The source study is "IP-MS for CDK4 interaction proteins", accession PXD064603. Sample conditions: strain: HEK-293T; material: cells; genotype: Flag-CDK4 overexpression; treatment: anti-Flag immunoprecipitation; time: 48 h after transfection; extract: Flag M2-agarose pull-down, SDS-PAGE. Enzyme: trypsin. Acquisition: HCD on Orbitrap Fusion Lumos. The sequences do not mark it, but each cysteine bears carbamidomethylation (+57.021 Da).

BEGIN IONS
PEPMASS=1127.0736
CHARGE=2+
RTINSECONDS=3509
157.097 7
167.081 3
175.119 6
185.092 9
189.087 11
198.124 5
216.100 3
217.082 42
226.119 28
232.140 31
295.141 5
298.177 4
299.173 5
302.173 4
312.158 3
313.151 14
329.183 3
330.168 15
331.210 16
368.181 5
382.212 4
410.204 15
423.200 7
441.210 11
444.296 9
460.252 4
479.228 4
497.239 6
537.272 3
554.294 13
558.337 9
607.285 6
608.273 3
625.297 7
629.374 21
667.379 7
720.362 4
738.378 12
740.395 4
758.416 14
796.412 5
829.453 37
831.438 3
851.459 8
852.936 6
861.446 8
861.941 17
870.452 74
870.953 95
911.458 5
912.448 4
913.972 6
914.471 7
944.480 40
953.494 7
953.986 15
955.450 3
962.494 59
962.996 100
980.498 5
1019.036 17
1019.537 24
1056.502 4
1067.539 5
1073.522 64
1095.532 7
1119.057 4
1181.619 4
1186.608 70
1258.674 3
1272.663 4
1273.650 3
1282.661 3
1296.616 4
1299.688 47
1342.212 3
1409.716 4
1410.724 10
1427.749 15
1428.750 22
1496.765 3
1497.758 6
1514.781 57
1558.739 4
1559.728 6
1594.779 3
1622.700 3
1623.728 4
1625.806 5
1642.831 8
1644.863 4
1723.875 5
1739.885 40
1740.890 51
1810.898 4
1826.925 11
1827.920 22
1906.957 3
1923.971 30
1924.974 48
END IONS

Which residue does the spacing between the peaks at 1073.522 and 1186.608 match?
Between the peaks lies a gap of 113.086, matching leucine or isoleucine (L/I), for which the residue mass is 113.084.

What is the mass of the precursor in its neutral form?
A neutral mass of 2252.133 Da follows from (m/z − 1.00728) × 2.

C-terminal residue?
R, arginine.

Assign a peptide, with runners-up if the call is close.
  SEIPSPQSQLLEDAEANLVGR, probability 99%

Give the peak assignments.
157.097,internal VG
167.081,internal PS-H2O
175.119,y1
185.092,internal PS
189.087,a2
198.124,internal PQ-CO
216.100,internal QS
217.082,b2
226.119,internal PQ
232.140,y2
295.141,internal SPQ-H2O
298.177,internal IPS
299.173,internal ANL
302.173,a3
312.158,b3-H2O
313.151,internal SPQ
329.183,internal SQL
330.168,b3
331.210,y3
410.204,internal PSPQ
441.210,internal PQSQ
444.296,y4
497.239,internal PSPQS
554.294,internal PQSQL
558.337,y5
625.297,internal PSPQSQ
629.374,y6
667.379,internal PQSQLL
758.416,y7
829.453,y8
861.446,y16-H2O 2+
861.941,y16-NH3 2+
870.452,y16 2+
870.953,y16 2+ isotope
913.972,y17 2+
914.471,y17 2+ isotope
944.480,y9
953.494,y18-H2O 2+
953.986,y18-NH3 2+
962.494,y18 2+
962.996,y18 2+ isotope
1019.036,y19 2+
1019.537,y19 2+ isotope
1056.502,y10-NH3
1067.539,b10
1073.522,y10
1186.608,y11
1282.661,y12-NH3
1299.688,y12
1410.724,y13-NH3
1427.749,y13
1428.750,y13 isotope
1496.765,y14-H2O
1497.758,y14-NH3
1514.781,y14
1625.806,y15-NH3
1642.831,y15
1739.885,y16
1740.890,y16 isotope
1826.925,y17
1827.920,y17 isotope
1906.957,y18-NH3
1923.971,y18
1924.974,y18 isotope

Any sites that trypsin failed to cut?
The peptide contains none.

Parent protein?
Neurabin-1 (PPP1R9A, Q9ULJ8), residues 334 to 354.